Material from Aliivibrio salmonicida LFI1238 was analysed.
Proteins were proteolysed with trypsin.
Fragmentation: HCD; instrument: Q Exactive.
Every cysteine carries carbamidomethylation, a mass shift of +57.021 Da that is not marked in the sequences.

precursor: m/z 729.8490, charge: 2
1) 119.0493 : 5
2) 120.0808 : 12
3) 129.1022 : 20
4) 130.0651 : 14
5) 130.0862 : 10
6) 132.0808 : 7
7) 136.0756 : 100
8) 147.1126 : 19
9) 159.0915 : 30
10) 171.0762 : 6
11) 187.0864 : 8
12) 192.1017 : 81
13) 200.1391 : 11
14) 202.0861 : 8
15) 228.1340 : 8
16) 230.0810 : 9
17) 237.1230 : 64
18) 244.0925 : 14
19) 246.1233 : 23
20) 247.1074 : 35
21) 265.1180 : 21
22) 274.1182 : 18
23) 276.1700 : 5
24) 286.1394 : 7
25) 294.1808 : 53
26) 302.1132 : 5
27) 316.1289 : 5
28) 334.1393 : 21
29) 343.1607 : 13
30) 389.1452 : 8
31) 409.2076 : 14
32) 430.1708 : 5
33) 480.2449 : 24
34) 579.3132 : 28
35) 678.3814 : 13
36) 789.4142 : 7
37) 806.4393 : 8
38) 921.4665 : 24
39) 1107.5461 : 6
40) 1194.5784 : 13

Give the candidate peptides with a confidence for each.
1) YTSWDQVVADFK: 0.99

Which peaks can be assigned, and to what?
120.0808 → imm(F)
129.1022 → y1-18
130.0862 → y1-17
136.0756 → imm(Y)
147.1126 → y1
159.0915 → imm(W)
200.1391 → int. QV-28
228.1340 → int. QV
237.1230 → a2
244.0925 → int. DQ
246.1233 → int. SW-28
247.1074 → b2-18
265.1180 → b2
274.1182 → int. SW
276.1700 → y2-18
286.1394 → int. VAD
294.1808 → y2
302.1132 → int. WD
334.1393 → b3-18
343.1607 → int. DQV
389.1452 → int. SWD
409.2076 → y3
430.1708 → int. WDQ
480.2449 → y4
579.3132 → y5
678.3814 → y6
789.4142 → y7-17
806.4393 → y7
921.4665 → y8
1107.5461 → y9
1194.5784 → y10

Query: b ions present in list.
b2.

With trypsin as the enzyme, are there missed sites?
No missed cleavages.